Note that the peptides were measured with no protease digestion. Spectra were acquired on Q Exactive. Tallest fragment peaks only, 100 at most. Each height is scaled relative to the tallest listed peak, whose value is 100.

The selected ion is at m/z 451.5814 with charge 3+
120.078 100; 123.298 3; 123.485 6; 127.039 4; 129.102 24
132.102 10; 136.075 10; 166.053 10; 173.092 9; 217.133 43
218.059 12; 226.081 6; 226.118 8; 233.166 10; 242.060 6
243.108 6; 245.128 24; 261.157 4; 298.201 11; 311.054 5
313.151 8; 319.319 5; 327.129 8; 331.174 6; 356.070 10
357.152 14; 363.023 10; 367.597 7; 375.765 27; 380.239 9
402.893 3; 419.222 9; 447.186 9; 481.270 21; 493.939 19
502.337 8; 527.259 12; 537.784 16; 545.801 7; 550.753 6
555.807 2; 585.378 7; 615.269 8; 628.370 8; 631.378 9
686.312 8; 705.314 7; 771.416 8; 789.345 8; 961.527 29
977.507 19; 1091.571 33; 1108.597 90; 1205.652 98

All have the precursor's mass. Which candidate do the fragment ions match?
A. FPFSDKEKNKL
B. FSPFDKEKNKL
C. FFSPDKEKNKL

Result: A, FPFSDKEKNKL. In terms of matched b and y ions, the counts are 9 for A, 5 for B and 5 for C.

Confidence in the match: near certain, 99%
Peak identities: 132.102 y1 | 217.133 a2 | 245.128 b2 | 380.239 y6++ | 447.186 internal PFSD | 481.270 y8++ | 502.337 y4 | 545.801 y9-H2O++ | 631.378 y5 | 961.527 y8 | 1091.571 y9-NH3 | 1108.597 y9 | 1205.652 y10